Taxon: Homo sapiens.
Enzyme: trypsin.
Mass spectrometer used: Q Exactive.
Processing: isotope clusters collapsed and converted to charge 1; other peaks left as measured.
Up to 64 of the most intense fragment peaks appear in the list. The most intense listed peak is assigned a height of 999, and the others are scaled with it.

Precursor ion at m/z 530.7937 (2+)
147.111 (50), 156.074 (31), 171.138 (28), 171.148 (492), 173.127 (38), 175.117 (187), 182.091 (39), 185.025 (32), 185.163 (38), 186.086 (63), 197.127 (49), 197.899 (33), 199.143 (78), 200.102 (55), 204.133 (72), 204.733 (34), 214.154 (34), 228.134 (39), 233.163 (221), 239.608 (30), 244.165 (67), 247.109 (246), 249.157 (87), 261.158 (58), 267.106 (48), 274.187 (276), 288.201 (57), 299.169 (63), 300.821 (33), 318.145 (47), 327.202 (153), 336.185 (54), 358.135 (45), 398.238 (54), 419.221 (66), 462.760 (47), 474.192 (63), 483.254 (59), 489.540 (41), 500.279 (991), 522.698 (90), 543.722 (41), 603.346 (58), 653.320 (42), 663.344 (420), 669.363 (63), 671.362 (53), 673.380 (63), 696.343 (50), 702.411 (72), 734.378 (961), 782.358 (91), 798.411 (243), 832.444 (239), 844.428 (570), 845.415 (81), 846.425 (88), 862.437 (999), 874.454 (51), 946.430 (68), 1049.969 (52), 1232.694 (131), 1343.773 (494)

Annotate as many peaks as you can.
y1 +R = 175.12, y2 +V = 274.19, y4 +PE = 500.28, y5 +Y = 663.34, y6 +A = 734.38, y7 +Q = 862.44, b2 +VV = 199.14, b3 +Q = 327.20, b4 +A = 398.24, y4-NH3 = 483.25, y7-H2O = 844.43, y7-NH3 = 845.42, a2 = 171.15, internal QA = 200.10, internal VQ = 228.13, internal VQA = 299.17, y7-NH3 isotope = 846.43

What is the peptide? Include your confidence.
VVQAYPEVR [0.99]